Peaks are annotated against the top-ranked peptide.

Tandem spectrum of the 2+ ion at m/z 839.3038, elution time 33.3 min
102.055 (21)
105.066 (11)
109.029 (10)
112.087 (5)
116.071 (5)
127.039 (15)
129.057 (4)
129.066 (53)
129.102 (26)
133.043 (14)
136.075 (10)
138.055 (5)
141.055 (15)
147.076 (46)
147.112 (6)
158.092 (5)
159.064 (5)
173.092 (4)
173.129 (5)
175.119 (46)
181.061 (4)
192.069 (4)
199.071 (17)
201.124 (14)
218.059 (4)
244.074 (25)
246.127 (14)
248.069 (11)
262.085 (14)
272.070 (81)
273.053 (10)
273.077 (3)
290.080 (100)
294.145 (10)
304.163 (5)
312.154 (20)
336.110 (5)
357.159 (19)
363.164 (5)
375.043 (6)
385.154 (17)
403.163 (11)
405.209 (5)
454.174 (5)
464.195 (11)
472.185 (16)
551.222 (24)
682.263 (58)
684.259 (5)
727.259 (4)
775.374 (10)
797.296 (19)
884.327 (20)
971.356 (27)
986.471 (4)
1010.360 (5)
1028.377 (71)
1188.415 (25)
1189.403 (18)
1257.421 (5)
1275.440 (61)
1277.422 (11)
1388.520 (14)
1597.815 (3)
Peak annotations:
ion	m/z
y1	175.12
y2	304.16
y3	464.20
y4	551.22
y5	682.26
y6	797.30
y7	884.33
y8	971.36
y9	1028.38
y10	1188.42
y11	1275.44
y12	1388.52
b2	290.08
b3	403.16
y1-NH3	158.09
y9-H2O	1010.36
y11-H2O	1257.42
b2-H2O	272.07
b3-H2O	385.15
b4-H2O	472.19
a1	102.06
a2	262.09
internal IS-CO	173.13
internal IS	201.12
internal C[+57.0215]G	218.06
internal SC[+57.0215]	248.07
immonium R-NH3	112.09
immonium C(cam)	133.04
Possible identities:
  EC[+57.0215]ISC[+57.0215]GSSDMSC[+57.0215]ER (prob. 0.99)
Modified residues: carbamidomethylation on C2, carbamidomethylation on C5 and carbamidomethylation on C12
Formula: C60H100N20O28S4
Monoisotopic mass: 1676.5899 Da
Protein match: Urokinase plasminogen activator surface receptor (PLAUR, Q03405)
Residues: 116-129
Protein's organism: Homo sapiens
Observed mass: 1676.593 Da

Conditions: The analysed material came from Homo sapiens. Recorded for this sample: material: primary macrophages; treatment: influenza A virus infection (H3N2 Udorn); time: 6 h; extract: phosphopeptide enrichment (iron affinity); method: Q Exactive positive DDA top10 HCD, 110 min gradient. The peptide ions were fragmented by HCD.